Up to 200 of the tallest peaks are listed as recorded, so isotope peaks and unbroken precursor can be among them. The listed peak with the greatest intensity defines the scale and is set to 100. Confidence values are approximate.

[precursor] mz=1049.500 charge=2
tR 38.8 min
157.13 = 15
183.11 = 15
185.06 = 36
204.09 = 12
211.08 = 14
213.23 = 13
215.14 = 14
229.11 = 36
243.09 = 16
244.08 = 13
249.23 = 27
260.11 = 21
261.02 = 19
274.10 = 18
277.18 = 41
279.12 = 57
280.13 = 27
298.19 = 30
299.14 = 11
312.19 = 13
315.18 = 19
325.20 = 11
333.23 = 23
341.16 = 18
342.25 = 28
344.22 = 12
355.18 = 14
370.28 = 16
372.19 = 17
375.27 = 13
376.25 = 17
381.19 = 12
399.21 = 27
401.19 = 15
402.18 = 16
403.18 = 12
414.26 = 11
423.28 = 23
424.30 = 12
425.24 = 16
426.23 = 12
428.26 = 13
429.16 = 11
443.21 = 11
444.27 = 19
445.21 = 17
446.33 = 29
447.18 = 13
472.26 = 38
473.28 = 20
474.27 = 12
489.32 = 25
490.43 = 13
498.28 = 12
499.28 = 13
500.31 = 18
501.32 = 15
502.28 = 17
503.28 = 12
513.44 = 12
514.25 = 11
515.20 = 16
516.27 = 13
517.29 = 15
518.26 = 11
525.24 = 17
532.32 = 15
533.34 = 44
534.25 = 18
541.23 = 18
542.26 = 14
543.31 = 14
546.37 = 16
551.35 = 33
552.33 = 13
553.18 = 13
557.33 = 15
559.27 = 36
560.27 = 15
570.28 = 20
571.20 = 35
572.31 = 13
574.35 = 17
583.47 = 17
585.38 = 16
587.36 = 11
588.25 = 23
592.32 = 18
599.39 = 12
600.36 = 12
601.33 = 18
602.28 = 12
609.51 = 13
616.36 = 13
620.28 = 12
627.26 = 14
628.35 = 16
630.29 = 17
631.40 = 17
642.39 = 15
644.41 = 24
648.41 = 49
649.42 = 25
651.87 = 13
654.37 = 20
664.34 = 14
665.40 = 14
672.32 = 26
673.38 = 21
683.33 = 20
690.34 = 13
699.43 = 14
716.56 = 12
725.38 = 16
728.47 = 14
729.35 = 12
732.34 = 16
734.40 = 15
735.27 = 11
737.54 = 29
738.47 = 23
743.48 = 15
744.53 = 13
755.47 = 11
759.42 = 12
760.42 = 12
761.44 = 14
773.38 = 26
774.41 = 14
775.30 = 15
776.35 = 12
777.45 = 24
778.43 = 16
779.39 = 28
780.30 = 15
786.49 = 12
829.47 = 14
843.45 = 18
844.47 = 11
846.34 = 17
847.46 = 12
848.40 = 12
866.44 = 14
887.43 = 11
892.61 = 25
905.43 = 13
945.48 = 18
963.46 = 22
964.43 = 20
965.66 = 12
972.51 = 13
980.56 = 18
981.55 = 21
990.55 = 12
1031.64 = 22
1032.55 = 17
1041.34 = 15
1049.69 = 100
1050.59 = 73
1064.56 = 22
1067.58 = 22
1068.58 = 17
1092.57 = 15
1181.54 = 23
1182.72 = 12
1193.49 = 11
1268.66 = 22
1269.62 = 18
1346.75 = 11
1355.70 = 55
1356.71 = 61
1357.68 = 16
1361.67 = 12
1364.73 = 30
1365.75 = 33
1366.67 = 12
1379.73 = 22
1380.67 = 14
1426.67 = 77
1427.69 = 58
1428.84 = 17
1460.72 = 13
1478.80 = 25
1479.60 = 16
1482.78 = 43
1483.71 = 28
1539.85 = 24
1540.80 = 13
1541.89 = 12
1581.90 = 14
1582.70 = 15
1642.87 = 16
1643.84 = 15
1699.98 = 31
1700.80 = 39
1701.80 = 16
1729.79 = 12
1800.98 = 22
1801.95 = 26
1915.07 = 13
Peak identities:
y2 +LK	260.11
y3 +Y	423.28
y5 +GA	551.35
y6 +W	737.54
y7 +E	866.44
y9 +GG	980.56
y10 +S	1067.58
y11 +N	1181.54
y12 +S	1268.66
y13 +S	1355.70
y14 +A	1426.67
y15 +I	1539.85
y16 +C	1642.87
y17 +G	1699.98
y18 +T	1800.98
b2 +SP	185.06
b3 +L	298.19
b4 +T	399.21
b6 +GC	559.27
b7 +I	672.32
b8 +A	743.48
b15	1361.67
y5-18	533.34
y8-18	905.43
y9-17	963.46
b4-18	381.19
b6-18	541.23
b7-18	654.37
b8-18	725.38
a2	157.13
a5	428.26
a7	644.41
y5-18 iso1	534.25
y5 iso1	552.33
b6 iso1	560.27
y10 iso1	1068.58
y11 iso1	1182.72
y12 iso1	1269.62
y14 iso1	1427.69
y15 iso1	1540.80
y16 iso1	1643.84
y17 iso1	1700.80
y18 iso1	1801.95
Likeliest peptide: SPLTGCIASSNSGGEWGAYLK 99%
Molecular formula: C91H140N24O31S
Calculated monoisotopic mass: 2096.9837 Da
Share of listed intensity explained: 27%
Residues the ladder does not order: S1-P2, G17-A18, L20-K21

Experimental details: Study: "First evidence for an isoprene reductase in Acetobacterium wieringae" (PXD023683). Protease: trypsin. The spectra come from Orbitrap Fusion Lumos, and fragmentation was by HCD. Fragment m/z values are accurate only to about 0.5.